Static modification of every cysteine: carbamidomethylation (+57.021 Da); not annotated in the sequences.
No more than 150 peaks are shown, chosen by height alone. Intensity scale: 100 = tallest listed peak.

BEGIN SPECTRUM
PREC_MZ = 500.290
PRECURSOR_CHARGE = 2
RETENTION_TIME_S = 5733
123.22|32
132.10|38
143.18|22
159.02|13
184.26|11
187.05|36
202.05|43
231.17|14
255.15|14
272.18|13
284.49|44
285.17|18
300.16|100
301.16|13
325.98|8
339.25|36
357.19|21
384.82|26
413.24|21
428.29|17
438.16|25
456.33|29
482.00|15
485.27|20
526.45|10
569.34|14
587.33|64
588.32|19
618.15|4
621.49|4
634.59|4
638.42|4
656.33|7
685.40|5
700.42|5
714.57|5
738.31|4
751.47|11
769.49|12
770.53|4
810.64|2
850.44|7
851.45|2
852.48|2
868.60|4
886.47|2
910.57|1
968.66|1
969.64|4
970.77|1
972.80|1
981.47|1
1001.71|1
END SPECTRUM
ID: DALIPTGTVI (fairly confident)
Modified residues: none | Calculated monoisotopic mass: 998.5648 Da | Intensity explained: 33% | Cleavages seen: 4 of 9 | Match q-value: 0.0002 | Observed mass: 998.565 Da | Residues the ladder does not order: D1-L3, P5-T8
Fragment annotation: b3 (300.16), y6 (587.33), y1 (132.10), b4 (413.24), y2 (231.17), y6-H2O (569.34), b3 isotope (301.16), b9-H2O (850.44), y7 (700.42), b9-H2O isotope (851.45)

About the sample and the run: Taxon: Arabidopsis thaliana. Recorded for this sample: material: seedlings; time: 10 days old. The proteins were cleaved with trypsin. Mass spectrometer used: Orbitrap Fusion.